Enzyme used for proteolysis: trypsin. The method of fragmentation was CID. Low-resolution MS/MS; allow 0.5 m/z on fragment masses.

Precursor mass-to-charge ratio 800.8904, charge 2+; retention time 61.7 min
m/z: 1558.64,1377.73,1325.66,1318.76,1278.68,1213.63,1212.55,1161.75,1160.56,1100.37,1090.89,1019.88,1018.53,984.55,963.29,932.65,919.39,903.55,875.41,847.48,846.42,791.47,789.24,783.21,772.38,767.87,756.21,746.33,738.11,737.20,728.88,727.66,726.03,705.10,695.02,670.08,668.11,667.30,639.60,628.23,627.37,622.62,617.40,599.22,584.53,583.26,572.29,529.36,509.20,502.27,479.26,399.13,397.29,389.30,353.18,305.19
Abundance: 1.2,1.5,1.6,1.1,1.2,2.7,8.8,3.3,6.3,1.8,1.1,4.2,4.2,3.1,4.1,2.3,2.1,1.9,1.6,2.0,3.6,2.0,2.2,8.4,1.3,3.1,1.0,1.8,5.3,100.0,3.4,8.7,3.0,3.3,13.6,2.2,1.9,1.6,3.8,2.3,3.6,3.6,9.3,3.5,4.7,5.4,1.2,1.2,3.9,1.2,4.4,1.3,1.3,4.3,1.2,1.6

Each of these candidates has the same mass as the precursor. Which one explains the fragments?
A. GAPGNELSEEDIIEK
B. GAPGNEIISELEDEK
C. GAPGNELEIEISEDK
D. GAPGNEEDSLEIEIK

A fits best. Matched fragment ions of the b and y series: 14 for A, 6 for B, 6 for C and 7 for D.

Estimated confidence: near certain
Labelled peaks:
y3	389.30
y5	617.40
y13++	737.20
b10	984.55
b12	1212.55
b13	1325.66
b6-NH3	509.20
b12 isotope	1213.63